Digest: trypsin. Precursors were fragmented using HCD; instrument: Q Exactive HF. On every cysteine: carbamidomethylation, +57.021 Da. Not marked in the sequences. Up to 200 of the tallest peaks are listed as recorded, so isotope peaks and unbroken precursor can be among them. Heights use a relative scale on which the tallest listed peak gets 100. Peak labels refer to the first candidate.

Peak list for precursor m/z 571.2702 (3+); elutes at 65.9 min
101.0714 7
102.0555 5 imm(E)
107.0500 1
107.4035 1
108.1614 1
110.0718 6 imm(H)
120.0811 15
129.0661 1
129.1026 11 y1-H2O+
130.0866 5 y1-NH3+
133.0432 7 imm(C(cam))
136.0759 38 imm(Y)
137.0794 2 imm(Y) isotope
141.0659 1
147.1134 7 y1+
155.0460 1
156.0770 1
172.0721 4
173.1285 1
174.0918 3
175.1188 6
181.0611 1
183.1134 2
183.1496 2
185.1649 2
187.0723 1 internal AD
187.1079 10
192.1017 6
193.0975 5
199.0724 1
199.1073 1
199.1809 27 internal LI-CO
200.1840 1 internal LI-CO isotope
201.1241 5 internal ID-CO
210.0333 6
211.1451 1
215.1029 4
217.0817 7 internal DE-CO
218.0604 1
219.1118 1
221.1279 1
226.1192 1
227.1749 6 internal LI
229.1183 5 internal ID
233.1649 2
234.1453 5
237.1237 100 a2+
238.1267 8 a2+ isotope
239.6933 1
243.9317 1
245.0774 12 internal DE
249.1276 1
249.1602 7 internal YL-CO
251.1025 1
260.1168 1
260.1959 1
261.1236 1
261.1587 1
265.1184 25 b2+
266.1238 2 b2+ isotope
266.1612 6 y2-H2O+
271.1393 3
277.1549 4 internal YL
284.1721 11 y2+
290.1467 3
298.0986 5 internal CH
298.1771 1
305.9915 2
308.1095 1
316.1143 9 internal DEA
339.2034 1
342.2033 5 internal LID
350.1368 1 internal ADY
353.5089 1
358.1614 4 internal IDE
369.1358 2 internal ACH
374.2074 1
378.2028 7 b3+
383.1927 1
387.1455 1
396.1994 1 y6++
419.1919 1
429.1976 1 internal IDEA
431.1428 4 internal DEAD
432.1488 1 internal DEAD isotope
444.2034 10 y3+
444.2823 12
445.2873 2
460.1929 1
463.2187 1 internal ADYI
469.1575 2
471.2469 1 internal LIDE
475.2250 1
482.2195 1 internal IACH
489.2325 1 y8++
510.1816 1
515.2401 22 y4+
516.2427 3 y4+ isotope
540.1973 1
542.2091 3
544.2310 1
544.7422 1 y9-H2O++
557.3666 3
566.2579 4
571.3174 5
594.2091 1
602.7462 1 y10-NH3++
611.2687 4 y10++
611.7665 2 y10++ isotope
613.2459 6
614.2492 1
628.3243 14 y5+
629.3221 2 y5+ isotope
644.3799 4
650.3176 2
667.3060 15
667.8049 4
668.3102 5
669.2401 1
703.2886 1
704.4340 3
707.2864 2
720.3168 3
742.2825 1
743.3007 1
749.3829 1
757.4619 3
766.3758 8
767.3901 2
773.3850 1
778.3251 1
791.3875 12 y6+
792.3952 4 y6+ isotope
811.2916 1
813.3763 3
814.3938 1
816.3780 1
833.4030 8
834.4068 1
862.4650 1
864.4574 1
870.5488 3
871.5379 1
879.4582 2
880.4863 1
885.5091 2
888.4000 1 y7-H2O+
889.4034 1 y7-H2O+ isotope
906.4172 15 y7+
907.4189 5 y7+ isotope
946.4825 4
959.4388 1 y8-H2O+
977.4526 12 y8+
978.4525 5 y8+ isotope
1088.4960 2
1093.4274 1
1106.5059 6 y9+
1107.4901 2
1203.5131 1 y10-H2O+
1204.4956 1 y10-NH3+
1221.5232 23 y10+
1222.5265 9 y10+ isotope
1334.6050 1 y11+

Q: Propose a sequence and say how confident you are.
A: TYLIDEADYIACHK
Confidence in the match: firm, 99%

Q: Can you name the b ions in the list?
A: b2 and b3.